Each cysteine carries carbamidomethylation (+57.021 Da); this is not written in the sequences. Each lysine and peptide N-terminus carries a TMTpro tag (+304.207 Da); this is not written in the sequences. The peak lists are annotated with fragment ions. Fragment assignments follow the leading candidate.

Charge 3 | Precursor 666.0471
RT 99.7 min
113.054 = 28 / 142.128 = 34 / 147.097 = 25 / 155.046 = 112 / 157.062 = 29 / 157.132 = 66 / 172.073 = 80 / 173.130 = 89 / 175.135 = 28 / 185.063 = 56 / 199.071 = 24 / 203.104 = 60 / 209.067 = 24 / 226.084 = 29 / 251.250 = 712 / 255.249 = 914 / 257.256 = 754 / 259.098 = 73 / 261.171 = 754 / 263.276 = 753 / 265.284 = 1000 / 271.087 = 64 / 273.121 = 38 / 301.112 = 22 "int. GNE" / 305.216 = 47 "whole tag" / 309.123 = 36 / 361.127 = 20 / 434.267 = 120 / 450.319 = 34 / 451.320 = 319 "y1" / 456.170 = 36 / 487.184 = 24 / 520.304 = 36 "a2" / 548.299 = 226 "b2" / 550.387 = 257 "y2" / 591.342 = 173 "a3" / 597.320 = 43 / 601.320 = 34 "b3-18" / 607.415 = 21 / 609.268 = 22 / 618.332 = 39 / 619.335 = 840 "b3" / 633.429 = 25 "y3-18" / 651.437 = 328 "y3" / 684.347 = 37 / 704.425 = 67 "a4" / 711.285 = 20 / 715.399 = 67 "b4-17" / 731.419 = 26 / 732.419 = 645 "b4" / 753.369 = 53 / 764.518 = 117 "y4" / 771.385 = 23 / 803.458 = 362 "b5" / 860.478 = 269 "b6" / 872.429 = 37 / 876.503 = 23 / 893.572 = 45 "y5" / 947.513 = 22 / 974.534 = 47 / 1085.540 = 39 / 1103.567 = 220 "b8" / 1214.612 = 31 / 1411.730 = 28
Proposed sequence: ENALAGNEELTVK, probability 99%
Precursor error: +3.1 ppm
Intensity explained: 39%
Cleavages seen: 10 of 12
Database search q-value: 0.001
Residues the ladder does not order: E1-N2, N7-E8

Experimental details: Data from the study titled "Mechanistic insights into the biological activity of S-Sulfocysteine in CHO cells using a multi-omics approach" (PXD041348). Organism(s): Cricetulus griseus. Sample conditions: run type: fraction series; strain: CHO-K1 GS; material: cells; extract: tryptic peptides, high pH reversed-phase fraction; fraction: fraction 2. The digestion used trypsin. For these measurements the instrument was timsTOF Pro.